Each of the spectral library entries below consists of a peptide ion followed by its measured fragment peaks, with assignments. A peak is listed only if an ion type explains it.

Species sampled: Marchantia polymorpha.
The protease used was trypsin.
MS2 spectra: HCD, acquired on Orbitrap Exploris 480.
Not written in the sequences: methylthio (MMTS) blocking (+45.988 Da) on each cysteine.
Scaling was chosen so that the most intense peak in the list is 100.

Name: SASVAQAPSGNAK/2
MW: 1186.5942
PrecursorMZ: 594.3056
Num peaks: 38
129.102 19 y1-H2O
131.081 20 a2
143.118 5 int VA-CO
147.113 8 y1
159.076 36 b2
159.113 22 int SV-CO
171.113 4 int VA
187.108 12 int SV
200.103 18 int AQ
218.150 6 y2
228.098 55 b3-H2O
246.108 41 b3
258.145 4 int ASV
271.140 6 int AQA
287.154 6 y6 2+
299.172 11 int VAQ
317.183 8 a4
327.166 30 b4-H2O
345.177 5 b4
356.157 9 int PSGN
368.193 4 int AQAP
370.208 3 int VAQA
389.214 10 y4
398.204 7 b5-H2O
416.213 4 b5
427.192 9 int PSGNA
476.247 7 y5
555.288 7 y6-H2O
556.273 7 y6-NH3
573.298 100 y6
644.335 63 y7
754.383 9 y8-H2O
755.367 27 y8-NH3
772.392 25 y8
826.405 4 y9-NH3
843.431 69 y9
942.505 13 y10
1029.531 6 y11
Est. probability: 99%

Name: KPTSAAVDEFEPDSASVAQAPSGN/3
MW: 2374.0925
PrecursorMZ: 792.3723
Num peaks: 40
120.081 34 imm. F
133.060 27 y1
141.102 4 int AP-CO
157.097 7 int PS-CO
169.097 5 int AP
171.112 4 int AV
173.055 11 y2-NH3
185.092 20 int PS
187.108 5 int SV
190.082 16 y2
200.103 7 int AQ
213.087 11 int PD
224.102 7 int PSG-H2O
242.113 8 int PSG
245.077 8 int DE
277.114 22 y3
282.108 10 int PDS-H2O
297.154 5 int QAP
300.118 12 int PDS
342.129 4 int EPD
356.156 9 y4-H2O
357.139 17 y4-NH3
371.155 7 int PDSA
374.166 100 y4
428.176 4 y5-NH3
428.213 6 int PTSAA
445.203 28 y5
458.187 6 int PDSAS
485.270 5 b5
527.282 5 int PTSAAV
556.306 10 b6
557.256 4 int PDSASV
628.290 6 b12-NH3 2+
655.376 16 b7
764.354 4 b15-H2O 2+
770.408 12 b8
899.446 31 b9
1046.512 17 b10
1157.547 4 b11-H2O
1175.556 49 b11
Est. probability: 99%

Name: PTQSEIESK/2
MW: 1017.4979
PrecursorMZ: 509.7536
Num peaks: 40
129.102 33 y1-H2O
130.086 15 y1-NH3
147.112 22 y1
171.112 100 a2
181.097 12 b2-H2O
199.071 5 int SE-H2O
199.107 32 b2
212.102 4 int TQ-H2O
215.139 11 int EI-CO
216.097 6 int QS
216.134 17 y2-H2O
217.081 10 int SE
230.113 15 int TQ
234.144 77 y2
243.134 14 int EI
309.155 16 b3-H2O
317.145 4 int TQS
327.130 6 int QSE-H2O
327.166 10 b3
330.165 10 int SEI
345.140 9 int QSE
345.176 29 y3-H2O
363.187 27 y3
414.198 5 b4
446.187 11 int TQSE
458.222 4 int QSEI
459.206 6 int SEIE
476.270 21 y4
525.229 7 b5-H2O
543.240 14 b5
605.313 9 y5
656.328 5 b6
674.341 4 y6-H2O
692.345 48 y6
785.368 5 b7
802.392 12 y7-H2O
803.379 26 y7-NH3
820.403 30 y7
903.440 10 y8-H2O
921.450 62 y8
Est. probability: 99%

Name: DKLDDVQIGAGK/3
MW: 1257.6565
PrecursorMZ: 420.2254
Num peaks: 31
129.066 16 int GA
129.102 56 y1-H2O
130.086 12 y1-NH3
143.117 4 int IG-CO
147.113 26 y1
171.113 10 int IG
186.124 18 y2-H2O
187.107 10 y2-NH3
204.134 63 y2
214.154 4 int QI-CO
226.118 16 b2-H2O
242.149 4 int QI
244.129 14 b2
275.171 20 y3
299.170 4 int QIG
332.192 100 y4
339.202 11 b3-H2O
344.145 9 int LDD
357.213 13 b3
443.217 3 y9-NH3 2+
445.276 55 y5
454.230 7 b4-H2O
472.240 27 b4
556.308 44 y6-NH3
569.256 9 b5-H2O
573.333 11 y6
587.266 94 b5
658.340 4 a6
668.327 4 b6-H2O
686.334 22 b6
814.396 8 b7
Est. probability: 99%

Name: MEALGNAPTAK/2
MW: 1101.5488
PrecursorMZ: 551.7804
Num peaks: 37
129.102 10 y1-H2O
130.086 3 y1-NH3
147.112 8 y1
155.081 3 int TA-H2O
157.133 17 int AL-CO
171.112 5 int LG
173.092 5 int TA
181.097 4 int PT-H2O
185.128 8 int AL
199.107 6 int PT
200.139 3 y2-H2O
201.086 8 int EA
201.123 3 y2-NH3
218.149 16 y2
233.095 84 a2
242.149 3 int ALG
243.108 5 int GNA
252.133 5 int APT-H2O
261.090 100 b2
270.144 8 int APT
285.155 4 int LGN
319.197 6 y3
332.127 61 b3
341.182 4 int APTA
356.192 5 int ALGN
384.187 3 int NAPT
398.239 11 y4-H2O
416.249 80 y4
487.287 18 y5
601.328 13 y6
641.325 5 y7-NH3
658.350 89 y7
771.434 39 y8
824.463 3 y9-H2O
842.471 59 y9
953.503 5 y10-H2O
971.513 16 y10
Est. probability: 99%